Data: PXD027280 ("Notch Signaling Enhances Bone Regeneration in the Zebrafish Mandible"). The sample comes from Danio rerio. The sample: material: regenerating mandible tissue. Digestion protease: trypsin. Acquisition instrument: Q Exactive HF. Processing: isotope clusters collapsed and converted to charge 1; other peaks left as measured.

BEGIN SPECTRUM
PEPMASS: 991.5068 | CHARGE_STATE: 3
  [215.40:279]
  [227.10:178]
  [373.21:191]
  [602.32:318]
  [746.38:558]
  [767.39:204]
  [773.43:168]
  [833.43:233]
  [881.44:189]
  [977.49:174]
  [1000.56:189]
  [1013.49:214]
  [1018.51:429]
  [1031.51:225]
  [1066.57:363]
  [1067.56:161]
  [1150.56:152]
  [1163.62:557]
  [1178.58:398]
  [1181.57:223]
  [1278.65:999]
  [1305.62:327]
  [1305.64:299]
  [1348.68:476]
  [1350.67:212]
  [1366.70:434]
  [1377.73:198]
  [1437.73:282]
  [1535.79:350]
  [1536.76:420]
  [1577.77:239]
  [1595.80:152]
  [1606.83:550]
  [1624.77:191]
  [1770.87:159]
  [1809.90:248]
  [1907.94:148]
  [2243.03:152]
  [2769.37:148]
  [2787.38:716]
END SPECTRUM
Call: GKPEAHFSLVHYAGTVDYNINNWLVK - probable, 90%
PTMs: none
Elemental formula: C138H202N36O38
Precursor neutral mass: 2971.499 Da
Order taken from the database: G1-K2, P3-F7, S8-V10, G14-T15, N19-I20, N21-K26
Marked peaks: 773.43: y(6), 1000.56: y(8), 1163.62: y(9), 1278.65: y(10), 1377.73: y(11), 1535.79: y(13), 1606.83: y(14), 2787.38: y(24), 767.39: b(7), 1066.57: b(10), 602.32: b(11)²⁺, 1366.70: b(12), 1437.73: b(13), 1595.80: b(15), 1809.90: b(17), 2769.37: y(24)-H2O, 1348.68: b(12)-H2O, 1577.77: b(15)-H2O, 227.10: int. PE